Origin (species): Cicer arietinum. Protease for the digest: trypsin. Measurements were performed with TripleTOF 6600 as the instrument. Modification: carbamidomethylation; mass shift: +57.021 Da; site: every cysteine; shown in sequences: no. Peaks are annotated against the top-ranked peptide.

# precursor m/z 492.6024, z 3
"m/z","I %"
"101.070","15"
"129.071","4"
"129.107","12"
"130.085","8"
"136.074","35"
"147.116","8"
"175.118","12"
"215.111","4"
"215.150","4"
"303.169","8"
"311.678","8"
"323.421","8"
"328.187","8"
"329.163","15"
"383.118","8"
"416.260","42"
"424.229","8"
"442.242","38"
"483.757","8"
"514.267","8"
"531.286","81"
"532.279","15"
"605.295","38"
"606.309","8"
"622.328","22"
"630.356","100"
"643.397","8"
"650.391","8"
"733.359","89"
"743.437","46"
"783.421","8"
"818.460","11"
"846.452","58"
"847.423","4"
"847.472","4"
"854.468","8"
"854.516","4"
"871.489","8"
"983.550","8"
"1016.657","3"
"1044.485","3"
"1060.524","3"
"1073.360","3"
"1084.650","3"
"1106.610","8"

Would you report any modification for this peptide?
No modification to report.

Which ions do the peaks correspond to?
{"y(1) +R": 175.12, "y(3) +LQ": 416.26, "y(4) +D": 531.29, "y(5) +V": 630.36, "y(6) +L": 743.44, "y(7) +Q": 871.49, "b(3) +RGD": 329.16, "b(4) +L": 442.24, "b(5) +Y": 605.30, "b(6) +Q": 733.36, "b(7) +L": 846.45, "b(9) +VD": 1060.52, "y(4)-NH3": 514.27, "y(7)-NH3": 854.47, "b(4)-H2O": 424.23, "int LVD": 328.19, "Imm-Q": 101.07, "Imm-Y": 136.07}

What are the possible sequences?
RGDLYQLVDLQR
Assignment confidence: very high

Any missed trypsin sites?
Cleavage was missed after R1, for a total of 1.

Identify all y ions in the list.
y1, y3, y4, y5, y6 and y7.

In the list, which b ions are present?
b3, b4, b5, b6, b7 and b9.

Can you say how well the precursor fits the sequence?
Calc. m/z 492.6037, error -2.6 ppm.